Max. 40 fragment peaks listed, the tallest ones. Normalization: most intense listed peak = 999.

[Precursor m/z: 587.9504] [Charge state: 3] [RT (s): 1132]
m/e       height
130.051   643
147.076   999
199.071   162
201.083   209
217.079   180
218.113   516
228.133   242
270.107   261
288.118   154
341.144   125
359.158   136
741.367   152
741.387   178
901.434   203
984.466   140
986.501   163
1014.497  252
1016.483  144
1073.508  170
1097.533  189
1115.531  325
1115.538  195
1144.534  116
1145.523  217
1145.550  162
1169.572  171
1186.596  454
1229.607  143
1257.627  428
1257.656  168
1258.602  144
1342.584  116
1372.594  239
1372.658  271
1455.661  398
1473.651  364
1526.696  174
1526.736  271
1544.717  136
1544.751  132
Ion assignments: 147.076 y1 +Q, 218.113 y2 +A, 228.133 b2 +LN, 741.387 b6, 1014.497 b8 +SW, 1115.538 b9 +T, 1186.596 b10 +A, 1257.627 b11 +A, 1372.658 b12 +D, 1544.717 b14 +TA, 130.051 y1-NH3, 201.083 y2-NH3, 1097.533 b9-H2O, 1169.572 b10-NH3, 1455.661 b13-H2O, 1526.736 b14-H2O, 986.501 a8, 270.107 internal ADT-H2O, 288.118 internal ADT, 359.158 internal TAAD
First choice: LNEDLRSWTAADTAAQ
Confidence: secure, 99%
Precursor error: -2.0 ppm | Bond coverage: 9 of 15 | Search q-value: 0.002

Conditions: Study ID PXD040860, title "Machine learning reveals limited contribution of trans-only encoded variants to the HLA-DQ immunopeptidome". Origin (species): Homo sapiens. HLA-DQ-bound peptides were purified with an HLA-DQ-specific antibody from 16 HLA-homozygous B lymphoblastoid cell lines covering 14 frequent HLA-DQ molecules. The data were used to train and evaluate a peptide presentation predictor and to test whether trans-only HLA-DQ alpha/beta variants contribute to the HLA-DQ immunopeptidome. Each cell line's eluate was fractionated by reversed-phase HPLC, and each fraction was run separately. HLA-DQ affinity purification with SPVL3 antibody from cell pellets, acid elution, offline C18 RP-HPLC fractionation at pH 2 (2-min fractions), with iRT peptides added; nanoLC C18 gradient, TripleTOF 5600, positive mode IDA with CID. Sample details: run type: fraction series; strain: IHW09072; material: HLA-homozygous B lymphoblastoid cells; medium: RPMI with 15% fetal bovine serum and sodium pyruvate; extract: HLA-DQ-bound peptides (SPVL3 antibody affinity eluate); fraction: RP-HPLC fraction 21. No protease digestion was performed before the peptides were measured. The instrument was TripleTOF 5600.